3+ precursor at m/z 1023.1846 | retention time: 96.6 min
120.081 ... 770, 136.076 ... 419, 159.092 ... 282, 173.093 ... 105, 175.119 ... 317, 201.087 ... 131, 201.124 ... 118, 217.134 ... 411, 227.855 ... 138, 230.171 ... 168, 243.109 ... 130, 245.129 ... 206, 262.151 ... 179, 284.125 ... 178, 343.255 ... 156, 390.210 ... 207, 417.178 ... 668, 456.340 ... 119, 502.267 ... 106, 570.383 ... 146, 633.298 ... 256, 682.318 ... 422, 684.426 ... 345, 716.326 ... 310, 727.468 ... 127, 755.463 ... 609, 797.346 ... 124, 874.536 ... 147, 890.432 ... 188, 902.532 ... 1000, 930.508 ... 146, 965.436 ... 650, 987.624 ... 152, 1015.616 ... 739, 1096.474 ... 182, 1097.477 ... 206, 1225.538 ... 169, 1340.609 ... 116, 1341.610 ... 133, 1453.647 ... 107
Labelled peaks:
| m/z | ion |
|---|---|
| 902.532 | b6 |
| 120.081 | immonium F |
| 1015.616 | b7 |
| 417.178 | internal-PFGD |
| 965.436 | y8 |
| 755.463 | b5 |
| 682.318 | y5 |
| 136.076 | immonium Y |
| 217.134 | internal-PF-CO |
| 684.426 | b4 |
| 175.119 | y1 |
| 390.210 | y3 |
| 1097.477 | y9 isotope |
| 245.129 | internal-PF |
| 1096.474 | y9 |
| 284.125 | internal-PAD |
| 230.171 | whole tag |
| 343.255 | b1 |
| 987.624 | a7 |
| 874.536 | a6 |
| 570.383 | b3 |
| 727.468 | a5 |
| 797.346 | y6 |
| 456.340 | b2 |
Peptide call: (+229.16)-LLNNAFIPFGDIADIQMPADYESQR - confident
Mass error: -0.1 ppm; Bonds covered: 13 of 24; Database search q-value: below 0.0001; Protein: Peptidyl-prolyl cis-trans isomerase E (cyp33, Q9V3G3); Protein positions: 21-45; Observed mass: 3066.532 Da; Stretches of unproven order: P8-Q16, P18-A19, Y21-E22, S23-Q24

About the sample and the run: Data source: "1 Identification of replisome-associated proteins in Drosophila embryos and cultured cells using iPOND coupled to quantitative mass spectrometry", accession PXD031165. The biological source of the sample is Drosophila melanogaster. iPOND (isolation of proteins on nascent DNA) coupled to TMT quantitative proteomics was used to identify replication fork-associated proteins in post-MZT Drosophila embryos and cultured S2 cells. EdU pulse-labelled samples were compared with thymidine chase controls across biological replicates multiplexed in one TMT experiment per system. Conditions of this sample: extract: iPOND streptavidin pull-down of EdU-labelled nascent chromatin; multiplexed conditions: EdU pulse and thymidine chase replicates. The proteins were cleaved with trypsin. Tandem mass spectra were obtained by HCD.